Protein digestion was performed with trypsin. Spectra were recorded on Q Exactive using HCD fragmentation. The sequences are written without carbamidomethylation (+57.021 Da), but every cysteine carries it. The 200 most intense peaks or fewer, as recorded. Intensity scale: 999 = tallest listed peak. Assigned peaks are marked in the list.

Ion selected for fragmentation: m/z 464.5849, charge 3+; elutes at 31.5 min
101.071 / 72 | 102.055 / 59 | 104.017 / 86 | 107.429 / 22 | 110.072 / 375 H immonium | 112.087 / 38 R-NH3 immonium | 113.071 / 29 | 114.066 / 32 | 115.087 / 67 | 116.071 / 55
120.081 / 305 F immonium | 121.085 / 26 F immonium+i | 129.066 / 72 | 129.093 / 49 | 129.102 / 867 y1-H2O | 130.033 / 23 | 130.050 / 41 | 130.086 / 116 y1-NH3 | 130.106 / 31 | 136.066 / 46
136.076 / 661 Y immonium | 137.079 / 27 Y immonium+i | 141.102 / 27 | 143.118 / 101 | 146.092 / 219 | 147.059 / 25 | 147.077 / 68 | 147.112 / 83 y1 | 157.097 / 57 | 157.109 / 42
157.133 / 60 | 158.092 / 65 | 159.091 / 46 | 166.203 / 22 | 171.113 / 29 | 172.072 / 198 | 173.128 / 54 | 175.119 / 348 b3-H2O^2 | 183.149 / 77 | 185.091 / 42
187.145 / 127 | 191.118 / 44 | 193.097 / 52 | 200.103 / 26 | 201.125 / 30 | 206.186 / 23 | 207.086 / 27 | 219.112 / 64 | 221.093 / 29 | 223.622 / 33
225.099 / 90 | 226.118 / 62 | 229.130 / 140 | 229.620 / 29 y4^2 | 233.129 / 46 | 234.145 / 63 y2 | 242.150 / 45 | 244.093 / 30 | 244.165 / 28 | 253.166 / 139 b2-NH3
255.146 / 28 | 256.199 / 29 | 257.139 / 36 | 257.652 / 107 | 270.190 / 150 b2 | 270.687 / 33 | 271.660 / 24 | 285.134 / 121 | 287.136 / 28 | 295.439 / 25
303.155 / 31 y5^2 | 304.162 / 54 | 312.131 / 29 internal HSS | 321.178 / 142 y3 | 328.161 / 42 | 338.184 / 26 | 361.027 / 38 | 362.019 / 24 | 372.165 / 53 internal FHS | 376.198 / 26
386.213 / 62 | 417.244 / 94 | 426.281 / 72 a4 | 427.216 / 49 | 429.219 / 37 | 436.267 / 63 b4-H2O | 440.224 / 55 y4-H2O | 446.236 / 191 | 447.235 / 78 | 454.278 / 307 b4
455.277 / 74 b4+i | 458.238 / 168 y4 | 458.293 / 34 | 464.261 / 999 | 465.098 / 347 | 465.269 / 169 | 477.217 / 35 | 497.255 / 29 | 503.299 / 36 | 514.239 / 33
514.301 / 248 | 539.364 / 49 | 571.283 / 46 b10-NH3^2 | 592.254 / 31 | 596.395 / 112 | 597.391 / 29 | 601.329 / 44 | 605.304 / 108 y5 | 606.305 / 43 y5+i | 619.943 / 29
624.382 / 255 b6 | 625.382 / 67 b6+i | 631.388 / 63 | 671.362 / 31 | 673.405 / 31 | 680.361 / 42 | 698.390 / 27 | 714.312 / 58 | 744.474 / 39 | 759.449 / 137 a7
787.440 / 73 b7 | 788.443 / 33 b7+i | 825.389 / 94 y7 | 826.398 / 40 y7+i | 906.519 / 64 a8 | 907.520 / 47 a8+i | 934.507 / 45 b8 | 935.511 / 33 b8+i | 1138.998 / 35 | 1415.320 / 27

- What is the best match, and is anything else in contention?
  IRPSIGYFHSSK
Confidence: near certain, 99%
Alternatives: n/a

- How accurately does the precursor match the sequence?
  theoretical_mz=464.5859; error=-2.1 ppm.

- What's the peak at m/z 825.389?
  You are looking at y7 at m/z 825.389, which corresponds to the last 7 residues (GYFHSSK), charge 1+.